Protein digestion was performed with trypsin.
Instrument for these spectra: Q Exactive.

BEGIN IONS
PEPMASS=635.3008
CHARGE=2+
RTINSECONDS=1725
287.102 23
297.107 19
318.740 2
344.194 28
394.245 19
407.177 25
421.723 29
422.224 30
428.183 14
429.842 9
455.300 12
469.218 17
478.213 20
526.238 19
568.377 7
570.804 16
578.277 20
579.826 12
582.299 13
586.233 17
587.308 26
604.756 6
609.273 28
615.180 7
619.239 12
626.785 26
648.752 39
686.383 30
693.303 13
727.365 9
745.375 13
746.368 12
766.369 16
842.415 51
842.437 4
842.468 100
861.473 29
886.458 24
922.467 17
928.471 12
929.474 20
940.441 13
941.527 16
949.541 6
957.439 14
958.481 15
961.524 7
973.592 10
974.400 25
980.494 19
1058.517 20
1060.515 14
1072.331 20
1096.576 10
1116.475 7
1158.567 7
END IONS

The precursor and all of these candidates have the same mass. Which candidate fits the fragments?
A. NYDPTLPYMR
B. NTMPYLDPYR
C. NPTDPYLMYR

C = NPTDPYLMYR. Ion types: b and y; matched: 2 for A, 1 for B and 9 for C.

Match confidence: high
Fragment ions:
y(6)++: 421.72
y(6)++ isotope: 422.22
b(4): 428.18
y(3): 469.22
y(9)++: 578.28
y(4): 582.30
prec-NH3++: 626.79
y(5): 745.38
y(6): 842.42
y(7)-NH3: 940.44
y(7): 957.44
y(8): 1058.52